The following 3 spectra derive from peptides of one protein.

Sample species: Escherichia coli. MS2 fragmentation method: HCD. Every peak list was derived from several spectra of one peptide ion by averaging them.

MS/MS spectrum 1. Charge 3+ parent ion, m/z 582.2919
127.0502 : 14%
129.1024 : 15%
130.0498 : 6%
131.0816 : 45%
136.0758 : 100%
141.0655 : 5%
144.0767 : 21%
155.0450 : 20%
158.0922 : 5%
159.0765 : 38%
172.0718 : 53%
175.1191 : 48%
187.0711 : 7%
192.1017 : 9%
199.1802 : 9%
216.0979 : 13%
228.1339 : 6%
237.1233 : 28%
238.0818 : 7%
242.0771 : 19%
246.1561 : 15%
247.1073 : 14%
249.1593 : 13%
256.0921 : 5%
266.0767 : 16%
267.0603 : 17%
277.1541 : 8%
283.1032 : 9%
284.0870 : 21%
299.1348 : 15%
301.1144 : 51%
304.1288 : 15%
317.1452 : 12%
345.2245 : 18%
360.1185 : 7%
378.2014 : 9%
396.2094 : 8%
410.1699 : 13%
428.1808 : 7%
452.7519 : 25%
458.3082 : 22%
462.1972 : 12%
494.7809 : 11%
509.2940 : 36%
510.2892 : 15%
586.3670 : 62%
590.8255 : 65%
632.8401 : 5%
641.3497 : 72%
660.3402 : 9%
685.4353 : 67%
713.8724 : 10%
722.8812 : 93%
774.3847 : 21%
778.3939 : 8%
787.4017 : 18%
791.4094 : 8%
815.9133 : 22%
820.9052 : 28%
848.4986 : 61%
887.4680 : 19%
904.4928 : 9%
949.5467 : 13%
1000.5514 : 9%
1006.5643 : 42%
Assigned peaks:
imm Y 136.0758
a2 144.0767
b2-17 155.0450
y1-17 158.0922
internal GE-28 159.0765
b2 172.0718
y1 175.1191
internal GE 187.0711
internal NT 216.0979
internal IN 228.1339
internal YI-28 249.1593
internal YI 277.1541
b3-18 283.1032
b3-17 284.0870
internal NTT-18 299.1348
b3 301.1144
internal NTT 317.1452
internal TYI 378.2014
y7^2+ 396.2094
internal YTY-18 410.1699
internal YTY 428.1808
y8^2+ 452.7519
y9^2+ 509.2940
y10^2+ 590.8255
y11-17^2+ 632.8401
y11^2+ 641.3497
y6-17 660.3402
y12-18^2+ 713.8724
y12^2+ 722.8812
y7-17 774.3847
y13-18^2+ 778.3939
y13^2+ 787.4017
y7 791.4094
y14^2+ 815.9133
y8-17 887.4680
y8 904.4928
y9-17 1000.5514
Proposed peptide: NGEYTYIINTTSGRR
Posterior probability: 0.99

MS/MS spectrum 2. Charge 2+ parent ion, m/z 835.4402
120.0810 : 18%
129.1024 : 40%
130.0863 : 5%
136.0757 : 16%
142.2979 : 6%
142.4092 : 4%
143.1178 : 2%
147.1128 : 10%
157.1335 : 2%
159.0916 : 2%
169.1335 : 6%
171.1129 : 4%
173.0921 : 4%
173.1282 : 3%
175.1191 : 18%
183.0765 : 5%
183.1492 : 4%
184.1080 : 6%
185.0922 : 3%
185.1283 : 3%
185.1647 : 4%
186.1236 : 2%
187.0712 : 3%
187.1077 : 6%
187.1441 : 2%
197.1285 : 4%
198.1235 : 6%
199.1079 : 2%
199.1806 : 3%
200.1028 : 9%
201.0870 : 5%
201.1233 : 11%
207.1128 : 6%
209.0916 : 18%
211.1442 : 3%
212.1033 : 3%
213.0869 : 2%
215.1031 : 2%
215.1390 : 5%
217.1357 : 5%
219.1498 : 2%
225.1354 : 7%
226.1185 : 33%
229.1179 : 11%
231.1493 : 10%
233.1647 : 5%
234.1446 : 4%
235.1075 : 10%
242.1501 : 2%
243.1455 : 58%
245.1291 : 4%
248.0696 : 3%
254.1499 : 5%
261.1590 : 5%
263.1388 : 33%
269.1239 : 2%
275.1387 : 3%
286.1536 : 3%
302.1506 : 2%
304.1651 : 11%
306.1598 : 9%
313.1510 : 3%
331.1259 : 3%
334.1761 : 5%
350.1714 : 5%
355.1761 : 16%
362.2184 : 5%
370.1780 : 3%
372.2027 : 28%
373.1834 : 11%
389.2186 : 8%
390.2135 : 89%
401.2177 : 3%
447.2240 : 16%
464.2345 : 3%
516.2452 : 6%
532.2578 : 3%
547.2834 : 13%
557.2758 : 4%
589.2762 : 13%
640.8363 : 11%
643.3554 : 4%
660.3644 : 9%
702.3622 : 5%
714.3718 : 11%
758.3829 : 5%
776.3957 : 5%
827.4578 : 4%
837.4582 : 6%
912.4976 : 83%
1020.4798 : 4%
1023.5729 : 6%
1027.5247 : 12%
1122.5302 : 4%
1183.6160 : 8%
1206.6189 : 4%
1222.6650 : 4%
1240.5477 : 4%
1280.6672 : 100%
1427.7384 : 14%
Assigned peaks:
imm F 120.0810
internal LG-28 143.1178
internal LG 171.1129
y1 175.1191
internal PL-28 183.1492
internal DP-28 185.0922
internal VD-28 187.1077
internal PL 211.1442
internal DP 213.0869
internal VD 215.1031
internal FP-28 217.1357
b2-18 225.1354
b2-17 226.1185
b2 243.1455
internal FP 245.1291
internal PGV 254.1499
internal FPG 302.1506
y2 306.1598
a3 362.2184
b3-18 372.2027
b3-17 373.1834
b3 390.2135
internal FPGV 401.2177
y4 532.2578
y5 589.2762
y12^2+ 640.8363
b6 643.3554
y6 702.3622
y13^2+ 714.3718
b7 758.3829
y8 912.4976
y9 1027.5247
y11 1183.6160
y12 1280.6672
y13 1427.7384
Proposed peptide: NKFPGVDPLLGPEMR
Posterior probability: 0.99

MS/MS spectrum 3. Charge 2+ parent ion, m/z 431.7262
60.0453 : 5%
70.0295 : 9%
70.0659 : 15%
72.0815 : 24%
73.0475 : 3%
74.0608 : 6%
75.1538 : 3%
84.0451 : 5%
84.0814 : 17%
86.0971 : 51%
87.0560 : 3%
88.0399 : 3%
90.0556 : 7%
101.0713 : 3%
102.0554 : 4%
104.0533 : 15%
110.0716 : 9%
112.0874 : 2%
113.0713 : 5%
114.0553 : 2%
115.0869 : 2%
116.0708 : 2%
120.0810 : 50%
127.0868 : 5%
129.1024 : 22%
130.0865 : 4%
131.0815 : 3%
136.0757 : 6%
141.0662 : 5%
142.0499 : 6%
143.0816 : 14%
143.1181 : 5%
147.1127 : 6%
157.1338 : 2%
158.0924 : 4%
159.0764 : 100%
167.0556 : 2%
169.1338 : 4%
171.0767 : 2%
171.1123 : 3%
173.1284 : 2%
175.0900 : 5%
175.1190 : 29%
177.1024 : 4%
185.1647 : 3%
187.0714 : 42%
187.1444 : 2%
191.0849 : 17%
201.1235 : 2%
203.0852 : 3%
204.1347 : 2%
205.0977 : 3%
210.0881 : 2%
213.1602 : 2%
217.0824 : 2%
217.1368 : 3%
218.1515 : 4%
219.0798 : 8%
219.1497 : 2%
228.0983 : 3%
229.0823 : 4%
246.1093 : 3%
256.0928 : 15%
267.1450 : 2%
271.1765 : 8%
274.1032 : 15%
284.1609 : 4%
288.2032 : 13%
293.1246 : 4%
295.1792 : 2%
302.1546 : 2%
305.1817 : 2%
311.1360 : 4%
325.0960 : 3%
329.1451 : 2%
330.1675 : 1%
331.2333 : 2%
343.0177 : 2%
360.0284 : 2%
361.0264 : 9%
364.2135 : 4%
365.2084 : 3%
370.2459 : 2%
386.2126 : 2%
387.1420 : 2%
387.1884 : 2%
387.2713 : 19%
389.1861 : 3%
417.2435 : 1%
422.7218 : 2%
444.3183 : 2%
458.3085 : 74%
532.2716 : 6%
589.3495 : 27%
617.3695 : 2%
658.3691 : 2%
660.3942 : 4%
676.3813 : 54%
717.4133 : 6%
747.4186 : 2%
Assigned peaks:
imm S 60.0453
imm V 72.0815
imm L/I 86.0971
a1 88.0399
imm M 104.0533
imm R-17 112.0874
internal AV-28 143.1181
y1-17 158.0924
a2 159.0764
internal AV 171.1123
internal MA-28 175.0900
y1 175.1190
internal VL-28 185.1647
b2 187.0714
internal SM-28 191.0849
internal MA 203.0852
internal VL 213.1602
internal SM 219.0798
a3 246.1093
b3-18 256.0928
y2-17 271.1765
b3 274.1032
y2 288.2032
y5^2+ 295.1792
internal MAV 302.1546
y7-18^2+ 365.2084
y3-17 370.2459
y3 387.2713
internal SMAV 389.1861
precursor-18^2+ 422.7218
y4 458.3085
y5 589.3495
y6-18 658.3691
y6 676.3813
y7 747.4186
Proposed peptide: N[Deamidated]ASMAVLR
Posterior probability: 0.99

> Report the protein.
Carbamoyl phosphate synthase large chain (carB, P00968).

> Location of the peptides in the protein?
NASMAVLR (266-273), NKFPGVDPLLGPEMR (898-912), NGEYTYIINTTSGRR (1007-1021).

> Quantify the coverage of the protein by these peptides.
38 of 1073 residues (4%).